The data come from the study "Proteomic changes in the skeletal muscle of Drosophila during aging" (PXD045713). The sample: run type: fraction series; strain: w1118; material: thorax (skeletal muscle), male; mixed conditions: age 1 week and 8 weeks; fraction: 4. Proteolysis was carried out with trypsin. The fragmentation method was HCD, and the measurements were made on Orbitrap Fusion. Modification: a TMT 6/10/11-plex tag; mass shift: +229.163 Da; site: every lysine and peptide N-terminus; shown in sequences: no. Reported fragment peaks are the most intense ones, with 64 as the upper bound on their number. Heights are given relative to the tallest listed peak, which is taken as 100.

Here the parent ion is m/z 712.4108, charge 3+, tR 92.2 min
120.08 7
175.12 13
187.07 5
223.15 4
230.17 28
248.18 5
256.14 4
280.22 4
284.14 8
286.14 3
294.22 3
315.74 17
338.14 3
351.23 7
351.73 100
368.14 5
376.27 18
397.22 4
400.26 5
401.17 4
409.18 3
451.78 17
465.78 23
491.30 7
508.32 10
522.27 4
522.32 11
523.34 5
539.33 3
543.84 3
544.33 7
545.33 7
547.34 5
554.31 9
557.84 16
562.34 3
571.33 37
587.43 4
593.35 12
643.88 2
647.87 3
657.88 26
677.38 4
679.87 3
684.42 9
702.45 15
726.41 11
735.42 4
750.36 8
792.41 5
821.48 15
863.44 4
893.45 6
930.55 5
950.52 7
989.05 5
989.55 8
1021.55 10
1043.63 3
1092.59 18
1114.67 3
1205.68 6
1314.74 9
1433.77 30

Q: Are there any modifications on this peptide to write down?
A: Modifications to report: none.

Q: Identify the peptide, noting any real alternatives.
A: KDPMIAAEHIPWLR
Estimated confidence: 99%

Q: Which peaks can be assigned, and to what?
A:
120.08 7 none
175.12 13 y1
187.07 5 none
223.15 4 none
230.17 28 cleaved tag
248.18 5 none
256.14 4 internal-PW-CO
280.22 4 none
284.14 8 internal-PW
286.14 3 none
294.22 3 b1^2
315.74 17 none
338.14 3 internal-AEH
351.23 7 none
351.73 100 b2^2
368.14 5 none
376.27 18 none
397.22 4 internal-IPW
400.26 5 b3^2
401.17 4 none
409.18 3 internal-AAEH
451.78 17 none
465.78 23 b4^2
491.30 7 none
508.32 10 none
522.27 4 none
522.32 11 b5^2
523.34 5 none
539.33 3 none
543.84 3 none
544.33 7 none
545.33 7 none
547.34 5 none
554.31 9 y4-NH3
557.84 16 b6^2
562.34 3 none
571.33 37 y4
587.43 4 b1
593.35 12 b7^2
643.88 2 none
647.87 3 none
657.88 26 b8^2
677.38 4 none
679.87 3 none
684.42 9 y5
702.45 15 b2
726.41 11 b9^2
735.42 4 none
750.36 8 none
792.41 5 none
821.48 15 y6
863.44 4 none
893.45 6 none
930.55 5 b4
950.52 7 y7
989.05 5 none
989.55 8 none
1021.55 10 y8
1043.63 3 b5
1092.59 18 y9
1114.67 3 b6
1205.68 6 y10
1314.74 9 b8
1433.77 30 y12

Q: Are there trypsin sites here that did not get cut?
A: Yes, 1; the enzyme did not cut after K1.

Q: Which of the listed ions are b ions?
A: b1, b2, b3, b4, b5, b6, b7, b8 and b9.

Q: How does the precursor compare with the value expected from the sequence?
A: From the calculated m/z, 712.4115, an error of -1.0 ppm follows.

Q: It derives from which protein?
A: SD22712p (CG5377, Q8MRU8), residues 227 to 240 (not unique: other genes encoding it, 1).